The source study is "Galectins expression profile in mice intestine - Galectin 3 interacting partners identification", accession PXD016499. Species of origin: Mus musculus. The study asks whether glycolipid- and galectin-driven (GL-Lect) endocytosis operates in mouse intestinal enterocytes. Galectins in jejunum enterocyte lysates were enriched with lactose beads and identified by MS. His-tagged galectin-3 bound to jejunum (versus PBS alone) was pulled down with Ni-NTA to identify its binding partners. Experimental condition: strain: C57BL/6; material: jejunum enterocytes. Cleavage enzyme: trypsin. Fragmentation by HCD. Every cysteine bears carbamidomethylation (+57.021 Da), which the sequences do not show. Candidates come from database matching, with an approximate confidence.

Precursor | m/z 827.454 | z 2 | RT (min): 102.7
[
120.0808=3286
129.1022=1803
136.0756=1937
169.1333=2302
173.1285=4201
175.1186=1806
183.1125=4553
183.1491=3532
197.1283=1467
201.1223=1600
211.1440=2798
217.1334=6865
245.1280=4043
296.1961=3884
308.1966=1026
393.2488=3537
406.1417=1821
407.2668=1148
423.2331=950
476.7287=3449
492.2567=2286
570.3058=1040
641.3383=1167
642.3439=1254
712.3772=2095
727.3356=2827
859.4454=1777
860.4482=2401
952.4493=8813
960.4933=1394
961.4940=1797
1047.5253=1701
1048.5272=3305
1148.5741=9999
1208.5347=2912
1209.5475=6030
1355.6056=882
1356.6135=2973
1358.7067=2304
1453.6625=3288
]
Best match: [Delta:H(2)C(2)]-VGLPLPVPFSEPGYR
Assignment confidence: 90%
Intensity explained: 41%
Bonds covered: 7 of 14
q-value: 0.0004
Stretches of unproven order: V1-G2, P6-V7, P8-E11, P12-Y14
Interpreted peaks:
ion	m/z
y1	175.12
y4	492.26
y8	952.45
y8^2	476.73
y10	1148.57
y12	1358.71
b2	183.11
b3	296.20
b4	393.25
int PLP	308.20
int PLPV	407.27
immonium F	120.08
immonium Y	136.08